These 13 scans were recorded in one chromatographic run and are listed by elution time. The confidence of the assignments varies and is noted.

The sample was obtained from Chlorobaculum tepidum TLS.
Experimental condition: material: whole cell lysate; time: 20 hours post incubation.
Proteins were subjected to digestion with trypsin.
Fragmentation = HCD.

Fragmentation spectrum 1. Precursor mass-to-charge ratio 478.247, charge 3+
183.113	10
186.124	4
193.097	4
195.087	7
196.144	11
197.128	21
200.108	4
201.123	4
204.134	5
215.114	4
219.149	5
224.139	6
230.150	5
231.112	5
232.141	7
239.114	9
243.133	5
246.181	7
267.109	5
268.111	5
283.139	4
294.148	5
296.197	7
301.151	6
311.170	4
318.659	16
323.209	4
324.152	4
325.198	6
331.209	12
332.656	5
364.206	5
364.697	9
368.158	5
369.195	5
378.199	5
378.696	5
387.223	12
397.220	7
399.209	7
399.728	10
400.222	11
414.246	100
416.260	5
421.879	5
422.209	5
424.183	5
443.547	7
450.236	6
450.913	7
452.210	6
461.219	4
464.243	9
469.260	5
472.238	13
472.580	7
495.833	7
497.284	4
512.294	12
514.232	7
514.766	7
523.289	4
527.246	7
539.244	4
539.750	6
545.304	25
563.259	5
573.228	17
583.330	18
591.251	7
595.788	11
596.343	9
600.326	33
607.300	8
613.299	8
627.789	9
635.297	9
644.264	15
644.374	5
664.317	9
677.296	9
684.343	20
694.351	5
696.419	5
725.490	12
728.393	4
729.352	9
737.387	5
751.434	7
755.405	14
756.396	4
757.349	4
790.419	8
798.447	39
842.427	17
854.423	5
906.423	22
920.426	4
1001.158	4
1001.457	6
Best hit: RPAM[+15.9949]YIGDIHSR via the M+1 peak
Estimated confidence: 40%
Peaks accounted for: 399.209: y3, 200.108: y3++, 512.294: y4, 684.343: y6, 325.198: b3, 472.238: b4, 635.297: b5, 920.426: b8, 452.210: b8-NH3++, 607.300: a5

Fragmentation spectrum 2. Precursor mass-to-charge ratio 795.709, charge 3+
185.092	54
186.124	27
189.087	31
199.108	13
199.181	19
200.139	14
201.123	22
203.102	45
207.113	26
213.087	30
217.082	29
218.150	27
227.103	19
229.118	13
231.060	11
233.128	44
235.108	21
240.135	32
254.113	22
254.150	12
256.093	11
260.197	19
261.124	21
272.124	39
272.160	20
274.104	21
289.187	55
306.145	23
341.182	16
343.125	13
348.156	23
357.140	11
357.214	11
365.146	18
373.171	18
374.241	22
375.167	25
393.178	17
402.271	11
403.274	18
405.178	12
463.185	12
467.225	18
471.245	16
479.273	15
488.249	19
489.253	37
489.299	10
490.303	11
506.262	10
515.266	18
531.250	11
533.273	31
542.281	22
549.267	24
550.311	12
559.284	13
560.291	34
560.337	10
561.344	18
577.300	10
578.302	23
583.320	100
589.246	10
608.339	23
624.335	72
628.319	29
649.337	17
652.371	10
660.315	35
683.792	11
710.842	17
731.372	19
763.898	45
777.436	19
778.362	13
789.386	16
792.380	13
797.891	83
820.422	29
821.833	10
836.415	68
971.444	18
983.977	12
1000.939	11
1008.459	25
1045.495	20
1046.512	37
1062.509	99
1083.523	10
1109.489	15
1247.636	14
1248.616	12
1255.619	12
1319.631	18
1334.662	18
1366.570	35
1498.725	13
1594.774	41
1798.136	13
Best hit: TTSEGSIDPYSGKPEP[+15.9949]DYANLK
Estimated confidence: 60%
Other contenders: TTSEGSIDPYSGKP[+15.9949]EPDYANLK [10%]
Localization is not certain.
Peaks accounted for, assuming the first: 260.197: y2, 374.241: y3, 608.339: y5, 836.415: y7, 1062.509: y9, 1247.636: y11, 1334.662: y12, 1594.774: y14, 797.891: y14++, 983.977: y18++, 203.102: b2, 710.842: b14++, 357.214: y3-NH3, 1045.495: y9-NH3, 789.386: y14-NH3++, 185.092: b2-H2O, 272.124: b3-H2O, 256.093: internal SEG-H2O, 274.104: internal SEG, 348.156: internal PYS, 373.171: internal GSID, 405.178: internal PYSG, 463.185: internal DPYS, 533.273: internal PYSGK

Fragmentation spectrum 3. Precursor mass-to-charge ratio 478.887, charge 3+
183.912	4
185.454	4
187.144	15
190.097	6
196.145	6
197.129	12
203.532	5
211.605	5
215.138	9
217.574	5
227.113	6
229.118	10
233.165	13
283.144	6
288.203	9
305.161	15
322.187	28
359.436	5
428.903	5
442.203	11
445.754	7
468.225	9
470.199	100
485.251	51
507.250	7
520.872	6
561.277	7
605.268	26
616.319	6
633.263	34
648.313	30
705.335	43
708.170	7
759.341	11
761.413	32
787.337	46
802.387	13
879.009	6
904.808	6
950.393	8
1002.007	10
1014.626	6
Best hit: [-18.0106]-EDSRYPGYYFR
Estimated confidence: 70%
Peaks accounted for: 322.187: y2, 485.251: y3, 648.313: y4, 705.335: y5, 802.387: y6, 561.277: y8++, 470.199: b4, 633.263: b5, 787.337: b7, 950.393: b8, 305.161: y2-NH3, 468.225: y3-NH3, 442.203: a4, 605.268: a5, 759.341: a7

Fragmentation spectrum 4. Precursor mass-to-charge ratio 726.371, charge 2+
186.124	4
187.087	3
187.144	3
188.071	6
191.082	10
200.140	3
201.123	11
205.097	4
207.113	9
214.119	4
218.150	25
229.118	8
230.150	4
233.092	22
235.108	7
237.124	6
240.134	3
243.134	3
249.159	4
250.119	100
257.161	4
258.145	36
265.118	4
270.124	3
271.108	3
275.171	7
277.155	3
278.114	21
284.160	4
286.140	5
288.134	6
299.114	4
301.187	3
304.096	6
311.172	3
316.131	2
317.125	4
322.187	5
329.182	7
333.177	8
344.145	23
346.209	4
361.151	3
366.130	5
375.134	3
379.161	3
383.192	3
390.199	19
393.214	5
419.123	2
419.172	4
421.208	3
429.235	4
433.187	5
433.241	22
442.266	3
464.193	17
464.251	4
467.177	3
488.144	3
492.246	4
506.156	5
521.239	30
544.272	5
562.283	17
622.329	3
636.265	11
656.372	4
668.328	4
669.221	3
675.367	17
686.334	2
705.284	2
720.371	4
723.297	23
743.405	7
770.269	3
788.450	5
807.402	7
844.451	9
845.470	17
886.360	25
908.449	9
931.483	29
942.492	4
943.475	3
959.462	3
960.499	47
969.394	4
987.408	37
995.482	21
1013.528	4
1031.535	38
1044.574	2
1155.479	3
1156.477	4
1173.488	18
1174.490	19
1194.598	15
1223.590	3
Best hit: SGIYAN[+0.9840]GIIESAQK
Estimated confidence: 99%
PTMs: deamidation on N6
Chemical formula: C63H102N16O23
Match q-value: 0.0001
Protein match: ABC-type export system, membrane fusion protein (CT0553, Q8KEX9)
Peaks accounted for: 275.171: y2, 346.209: y3, 433.241: y4, 562.283: y5, 675.367: y6, 788.450: y7, 845.470: y8, 960.499: y9, 1031.535: y10, 1194.598: y11, 258.145: b3, 421.208: b4, 492.246: b5, 257.161: y2-H2O, 329.182: y3-NH3, 544.272: y5-H2O, 942.492: y9-H2O, 943.475: y9-NH3, 1013.528: y10-H2O, 240.134: b3-H2O, 230.150: a3, 393.214: a4, 464.251: a5, 286.140: internal N[+0.9840]GI

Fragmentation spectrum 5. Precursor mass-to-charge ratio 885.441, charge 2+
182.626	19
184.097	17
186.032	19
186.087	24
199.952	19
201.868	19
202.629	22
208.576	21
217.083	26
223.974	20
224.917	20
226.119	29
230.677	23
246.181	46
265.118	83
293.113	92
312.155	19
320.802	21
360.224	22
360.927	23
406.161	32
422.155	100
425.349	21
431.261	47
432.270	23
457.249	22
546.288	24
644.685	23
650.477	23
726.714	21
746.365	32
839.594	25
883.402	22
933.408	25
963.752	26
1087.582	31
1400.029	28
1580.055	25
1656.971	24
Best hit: YEEFLNKVEADANVK via the M+1 peak
Estimated confidence: 99%
PTMs: none
Chemical formula: C79H121N19O27
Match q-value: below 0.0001
Protein match: Heterodisulfide reductase, subunit A (hdrA-1, Q8KE26)
Peaks accounted for: 246.181: y2, 360.224: y3, 431.261: y4, 546.288: y5, 746.365: y7, 1087.582: y10, 293.113: b2, 422.155: b3, 265.118: a2, 186.087: internal AN, 406.161: internal EEF

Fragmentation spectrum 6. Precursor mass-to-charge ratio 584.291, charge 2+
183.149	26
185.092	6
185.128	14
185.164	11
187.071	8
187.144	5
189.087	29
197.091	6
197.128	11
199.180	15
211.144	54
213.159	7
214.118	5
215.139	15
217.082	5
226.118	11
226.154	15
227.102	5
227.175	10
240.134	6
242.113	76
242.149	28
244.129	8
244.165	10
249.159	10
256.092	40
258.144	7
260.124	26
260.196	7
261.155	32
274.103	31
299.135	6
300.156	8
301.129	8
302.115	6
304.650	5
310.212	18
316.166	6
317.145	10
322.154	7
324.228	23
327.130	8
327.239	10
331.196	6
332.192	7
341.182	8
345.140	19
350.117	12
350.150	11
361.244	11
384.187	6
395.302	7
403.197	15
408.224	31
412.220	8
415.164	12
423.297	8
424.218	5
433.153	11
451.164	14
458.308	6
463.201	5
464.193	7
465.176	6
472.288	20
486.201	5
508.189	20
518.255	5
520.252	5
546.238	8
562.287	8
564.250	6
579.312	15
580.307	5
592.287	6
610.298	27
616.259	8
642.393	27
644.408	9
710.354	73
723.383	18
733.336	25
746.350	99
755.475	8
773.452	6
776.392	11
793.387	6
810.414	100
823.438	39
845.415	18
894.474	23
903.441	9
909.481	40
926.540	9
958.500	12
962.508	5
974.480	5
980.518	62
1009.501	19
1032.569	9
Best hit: GTDAIMW[+31.9898]TIK
Estimated confidence: 90%
PTMs: dioxidation on W7
Chemical formula: C51H82N12O17S
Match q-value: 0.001
Protein match: Adenylylsulfate reductase, beta subunit (aspB, Q8KE28)
Peaks accounted for: 260.196: y2, 361.244: y3, 579.312: y4, 710.354: y5, 823.438: y6, 412.220: y6++, 894.474: y7, 1009.501: y8, 274.103: b3, 345.140: b4, 562.287: y4-NH3, 256.092: b3-H2O, 327.130: b4-H2O, 317.145: a4

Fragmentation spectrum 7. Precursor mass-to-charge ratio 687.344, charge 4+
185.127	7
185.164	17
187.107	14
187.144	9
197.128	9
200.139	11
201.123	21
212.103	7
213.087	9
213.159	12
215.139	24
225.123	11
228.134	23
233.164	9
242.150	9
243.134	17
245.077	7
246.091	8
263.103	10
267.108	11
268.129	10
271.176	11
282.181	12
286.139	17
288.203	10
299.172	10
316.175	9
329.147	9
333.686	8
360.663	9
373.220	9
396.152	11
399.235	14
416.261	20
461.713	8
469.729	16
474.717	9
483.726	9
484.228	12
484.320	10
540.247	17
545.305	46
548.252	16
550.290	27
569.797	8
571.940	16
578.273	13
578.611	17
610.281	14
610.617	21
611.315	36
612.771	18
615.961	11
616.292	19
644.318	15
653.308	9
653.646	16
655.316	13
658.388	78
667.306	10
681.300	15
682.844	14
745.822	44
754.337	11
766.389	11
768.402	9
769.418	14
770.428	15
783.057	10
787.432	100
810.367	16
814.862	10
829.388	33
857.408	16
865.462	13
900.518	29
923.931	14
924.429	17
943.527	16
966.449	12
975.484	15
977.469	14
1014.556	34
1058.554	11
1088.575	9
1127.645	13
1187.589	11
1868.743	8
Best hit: LERPDMSHEEHEKLNIELEQLR via the M+1 peak
Estimated confidence: 95%
PTMs: none
Chemical formula: C116H189N35O40S
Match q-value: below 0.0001
Protein match: Protein translocase subunit SecA (secA, Q8KD18)
Peaks accounted for: 288.203: y2, 416.261: y3, 545.305: y4, 658.388: y5, 787.432: y6, 900.518: y7, 1014.556: y8, 1127.645: y9, 783.057: y19+++, 243.134: b2, 399.235: b3, 611.315: b5, 829.388: b7, 966.449: b8, 483.726: b8++, 548.252: b9++, 612.771: b10++, 681.300: b11++, 745.822: b12++, 540.247: b13+++, 615.961: b15+++, 653.646: b16+++, 271.176: y2-NH3, 769.418: y6-H2O, 225.123: b2-H2O, 474.717: b8-H2O++, 857.408: b14-H2O++, 215.139: a2, 682.844: parent-NH3++++, 200.139: internal LN-CO, 213.087: internal PD, 228.134: internal LN, 242.150: internal QL, 267.108: internal HE, 396.152: internal HEE, 484.228: b8++ 13C, 616.292: b15+++ 13C, 770.428: y6-H2O 13C

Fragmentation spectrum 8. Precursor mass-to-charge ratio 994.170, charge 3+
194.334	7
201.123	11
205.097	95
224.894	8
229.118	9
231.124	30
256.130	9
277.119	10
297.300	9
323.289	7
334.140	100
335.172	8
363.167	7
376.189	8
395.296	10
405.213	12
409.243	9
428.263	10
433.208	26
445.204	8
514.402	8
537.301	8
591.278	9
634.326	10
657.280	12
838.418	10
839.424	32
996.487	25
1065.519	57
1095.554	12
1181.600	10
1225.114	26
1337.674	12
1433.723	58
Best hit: GFEVVSAGFTGIDKHPGTLPETSNQYVK via the M+2 peak
Estimated confidence: 90%
PTMs: none
Chemical formula: C134H204N34O43
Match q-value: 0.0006
Protein match: NADH oxidase, putative (CT2078, Q8KAS7)
Peaks accounted for: 409.243: y3, 537.301: y4, 839.424: y7, 1065.519: y9, 1433.723: y13, 205.097: b2, 334.140: b3, 433.208: b4, 405.213: a4, 201.123: internal EV-CO, 229.118: internal EV, 256.130: internal PGT, 277.119: internal FE, 363.167: internal SAGF, 376.189: internal FEV, 657.280: internal PETSNQ

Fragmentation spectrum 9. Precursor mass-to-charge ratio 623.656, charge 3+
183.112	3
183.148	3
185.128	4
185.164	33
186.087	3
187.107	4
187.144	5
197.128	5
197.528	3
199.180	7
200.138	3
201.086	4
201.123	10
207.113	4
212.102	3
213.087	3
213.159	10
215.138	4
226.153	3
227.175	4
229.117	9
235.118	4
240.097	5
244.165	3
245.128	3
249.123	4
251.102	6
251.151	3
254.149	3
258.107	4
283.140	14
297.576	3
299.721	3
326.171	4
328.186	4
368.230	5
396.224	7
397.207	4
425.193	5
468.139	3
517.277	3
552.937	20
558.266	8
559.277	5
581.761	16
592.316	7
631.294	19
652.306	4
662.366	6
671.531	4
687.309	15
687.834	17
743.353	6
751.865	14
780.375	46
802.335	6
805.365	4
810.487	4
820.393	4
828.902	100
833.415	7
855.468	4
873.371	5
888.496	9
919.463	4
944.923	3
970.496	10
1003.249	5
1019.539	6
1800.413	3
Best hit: no confident match

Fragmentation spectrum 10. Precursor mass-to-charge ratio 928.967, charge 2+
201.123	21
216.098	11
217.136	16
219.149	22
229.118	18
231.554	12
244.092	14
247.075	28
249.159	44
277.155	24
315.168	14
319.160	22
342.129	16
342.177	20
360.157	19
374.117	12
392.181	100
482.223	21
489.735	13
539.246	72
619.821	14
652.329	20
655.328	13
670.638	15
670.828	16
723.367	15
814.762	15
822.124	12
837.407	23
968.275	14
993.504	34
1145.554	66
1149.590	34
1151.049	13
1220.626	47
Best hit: YLDMIAGVGVNAIGYGDK via the M+1 peak
Estimated confidence: 99%
PTMs: none
Chemical formula: C83H130N20O26S
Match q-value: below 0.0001
Protein match: Acetylornithine aminotransferase (argD, P59316)
Peaks accounted for: 319.160: y3, 482.223: y4, 539.246: y5, 652.329: y6, 723.367: y7, 837.407: y8, 993.504: y10, 1149.590: y12, 1220.626: y13, 277.155: b2, 392.181: b3, 249.159: a2, 201.123: internal LD-CO, 229.118: internal LD, 247.075: internal DM, 342.177: internal GVNA, 360.157: internal LDM

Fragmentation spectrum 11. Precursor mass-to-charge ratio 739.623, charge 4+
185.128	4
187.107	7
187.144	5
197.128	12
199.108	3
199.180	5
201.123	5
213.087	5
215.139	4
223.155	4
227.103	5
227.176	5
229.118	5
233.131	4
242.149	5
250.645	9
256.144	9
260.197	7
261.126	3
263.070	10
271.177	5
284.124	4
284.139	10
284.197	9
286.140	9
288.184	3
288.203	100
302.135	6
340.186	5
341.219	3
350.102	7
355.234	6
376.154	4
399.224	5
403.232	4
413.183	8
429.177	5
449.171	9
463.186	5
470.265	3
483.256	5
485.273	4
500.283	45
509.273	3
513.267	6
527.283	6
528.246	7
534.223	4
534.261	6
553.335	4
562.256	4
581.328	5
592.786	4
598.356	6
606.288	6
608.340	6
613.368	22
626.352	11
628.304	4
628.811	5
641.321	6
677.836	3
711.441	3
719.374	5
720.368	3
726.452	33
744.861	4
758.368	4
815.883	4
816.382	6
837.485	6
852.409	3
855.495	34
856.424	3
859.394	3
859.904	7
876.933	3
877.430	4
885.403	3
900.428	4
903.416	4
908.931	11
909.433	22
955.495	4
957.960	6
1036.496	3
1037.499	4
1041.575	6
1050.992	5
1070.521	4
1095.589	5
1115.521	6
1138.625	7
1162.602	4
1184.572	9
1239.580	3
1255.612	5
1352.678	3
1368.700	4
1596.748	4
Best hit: VSDM[+15.9949]IAPEHLELHVDN[+0.9840]PWEILPDLR
Estimated confidence: 55%
Other contenders: VSDM[+15.9949]IAPEHLELHVDNPWEILPDLR via the M+1 peak [35%]
The extra dalton could be deamidation or an isotope peak.
Protein match: Histidinol dehydrogenase (hisD, Q8KEY6)
Peaks accounted for, assuming the first: 288.203: y2, 403.232: y3, 500.283: y4, 250.645: y4++, 613.368: y5, 726.452: y6, 855.495: y7, 1041.575: y8, 1138.625: y9, 187.107: b2, 302.135: b3, 449.171: b4, 562.256: b5, 859.394: b8, 744.861: b13++, 909.433: b16++, 957.960: b17++, 1050.992: b18++, 1115.521: b19++, 271.177: y2-NH3, 483.256: y4-NH3, 837.485: y7-H2O, 284.124: b3-H2O, 900.428: b16-H2O++, 534.261: a5, 185.128: internal IA, 199.108: internal PE-CO, 199.180: internal IL-CO, 201.123: internal DL-CO, 213.087: internal N[+0.9840]P, 227.103: internal PE, 227.176: internal IL, 229.118: internal DL, 233.131: internal M[+15.9949]I-CO, 256.144: internal PW-CO, 261.126: internal M[+15.9949]I, 263.070: internal DM[+15.9949], 284.139: internal PW, 350.102: internal SDM[+15.9949], 376.154: internal DM[+15.9949]I, 413.183: internal PWE, 463.186: internal SDM[+15.9949]I, 606.288: internal PEHLE, 719.374: internal PEHLEL

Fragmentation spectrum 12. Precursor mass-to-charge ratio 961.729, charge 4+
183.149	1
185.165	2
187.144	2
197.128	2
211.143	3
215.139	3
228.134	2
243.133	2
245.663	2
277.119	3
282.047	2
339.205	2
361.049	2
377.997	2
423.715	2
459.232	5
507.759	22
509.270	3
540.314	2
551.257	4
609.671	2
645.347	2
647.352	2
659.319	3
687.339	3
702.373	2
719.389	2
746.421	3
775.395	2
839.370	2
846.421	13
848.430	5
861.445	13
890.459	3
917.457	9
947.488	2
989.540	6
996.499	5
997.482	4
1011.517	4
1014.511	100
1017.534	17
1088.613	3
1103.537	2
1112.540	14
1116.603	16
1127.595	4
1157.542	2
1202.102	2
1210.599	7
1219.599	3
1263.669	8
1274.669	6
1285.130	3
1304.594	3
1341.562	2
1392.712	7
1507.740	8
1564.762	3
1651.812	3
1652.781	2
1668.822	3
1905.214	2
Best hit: ITRFEVDGVVFEDGSKLESDLTMFIPAGSGHSVFR via the M+1 peak
Estimated confidence: 99%
PTMs: none
Chemical formula: C172H264N44O54S
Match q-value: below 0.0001
Protein match: Sulfide-quinone reductase (CT1087, Q8KDG3)
Peaks accounted for: 645.347: y5, 702.373: y6, 846.421: y8, 423.715: y8++, 917.457: y9, 459.232: y9++, 1014.511: y10, 507.759: y10++, 1127.595: y11, 1274.669: y12, 215.139: b2, 647.352: b5, 746.421: b6, 861.445: b7, 1017.534: b9, 509.270: b9++, 1116.603: b10, 1263.669: b11, 1392.712: b12, 1507.740: b13, 1564.762: b14, 1651.812: b15, 1011.517: b18++, 1112.540: b20++, 1219.599: b22++, 1285.130: b23++, 996.499: y10-H2O, 997.482: y10-NH3, 197.128: b2-H2O, 1103.537: b20-H2O++, 1210.599: b22-H2O++, 187.144: a2, 989.540: a9, 1088.613: a10, 183.149: internal IP-CO, 211.143: internal IP, 243.133: internal LE, 277.119: internal FE, 339.205: internal IPAG

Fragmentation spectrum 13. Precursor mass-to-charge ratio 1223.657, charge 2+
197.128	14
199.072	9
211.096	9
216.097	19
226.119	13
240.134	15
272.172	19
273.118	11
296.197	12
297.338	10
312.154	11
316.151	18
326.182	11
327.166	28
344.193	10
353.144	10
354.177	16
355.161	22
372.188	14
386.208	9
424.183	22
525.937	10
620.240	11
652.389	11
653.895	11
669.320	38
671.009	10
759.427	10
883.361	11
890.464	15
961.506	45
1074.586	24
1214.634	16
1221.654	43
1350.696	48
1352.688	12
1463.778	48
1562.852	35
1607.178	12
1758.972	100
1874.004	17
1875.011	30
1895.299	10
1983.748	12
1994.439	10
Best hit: QSGVSLDPVVIEFIATNVTSNVR via the M+1 peak
Estimated confidence: 99%
PTMs: none
Chemical formula: C107H177N29O36
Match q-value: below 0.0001
Protein match: Chromosomal replication initiator protein DnaA (dnaA, Q8KGG6)
Peaks accounted for: 890.464: y8, 961.506: y9, 1074.586: y10, 1221.654: y11, 1350.696: y12, 1463.778: y13, 1562.852: y14, 1758.972: y16, 1874.004: y17, 216.097: b2, 273.118: b3, 372.188: b4, 199.072: b2-NH3, 354.177: b4-H2O, 355.161: b4-NH3, 669.320: b7-H2O, 344.193: a4, 1214.634: parent-NH3++, 197.128: internal PV, 296.197: internal PVV, 312.154: internal DPV, 316.151: internal SLD, 1875.011: y17 13C